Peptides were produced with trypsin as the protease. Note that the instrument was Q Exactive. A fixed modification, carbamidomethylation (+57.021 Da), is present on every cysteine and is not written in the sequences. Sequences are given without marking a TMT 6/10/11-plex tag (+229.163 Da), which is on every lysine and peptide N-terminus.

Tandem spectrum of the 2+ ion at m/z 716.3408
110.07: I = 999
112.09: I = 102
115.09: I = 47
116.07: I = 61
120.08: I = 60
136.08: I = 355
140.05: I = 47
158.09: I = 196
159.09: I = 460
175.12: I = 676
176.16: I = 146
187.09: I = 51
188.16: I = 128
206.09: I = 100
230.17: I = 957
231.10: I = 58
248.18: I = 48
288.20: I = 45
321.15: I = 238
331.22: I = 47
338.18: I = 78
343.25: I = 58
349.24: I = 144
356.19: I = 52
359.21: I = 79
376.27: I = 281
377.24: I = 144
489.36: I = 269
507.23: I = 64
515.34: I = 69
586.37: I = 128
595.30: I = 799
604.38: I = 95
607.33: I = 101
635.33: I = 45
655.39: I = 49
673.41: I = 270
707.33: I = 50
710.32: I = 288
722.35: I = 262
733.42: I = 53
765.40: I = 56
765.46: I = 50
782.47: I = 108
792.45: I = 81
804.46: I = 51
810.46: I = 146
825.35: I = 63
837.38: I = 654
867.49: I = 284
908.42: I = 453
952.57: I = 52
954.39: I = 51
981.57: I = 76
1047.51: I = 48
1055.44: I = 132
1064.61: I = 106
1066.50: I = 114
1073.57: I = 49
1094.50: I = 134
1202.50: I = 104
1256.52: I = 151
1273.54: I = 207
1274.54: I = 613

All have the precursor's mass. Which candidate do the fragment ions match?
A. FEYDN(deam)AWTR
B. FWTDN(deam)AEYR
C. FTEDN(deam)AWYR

Answer: C
Totals of matched b and y ions: 3 for A, 5 for B and 13 for C.

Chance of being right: 0.99
Assignments: 175.12 is y1+, 338.18 is y2+, 595.30 is y4+, 710.32 is y5+, 825.35 is y6+, 954.39 is y7+, 1055.44 is y8+, 377.24 is b1+, 607.33 is b3+, 722.35 is b4+, 837.38 is b5+, 908.42 is b6+, 1094.50 is b7+, 158.09 is y1-NH3+, 321.15 is y2-NH3+, 507.23 is y3-NH3+, 349.24 is a1+, 1066.50 is a7+, 707.33 is parent-H2O++, 231.10 is int TE, 112.09 is R-NH3 immonium, 120.08 is F immonium, 136.08 is Y immonium, 159.09 is W immonium, 230.17 is tag ion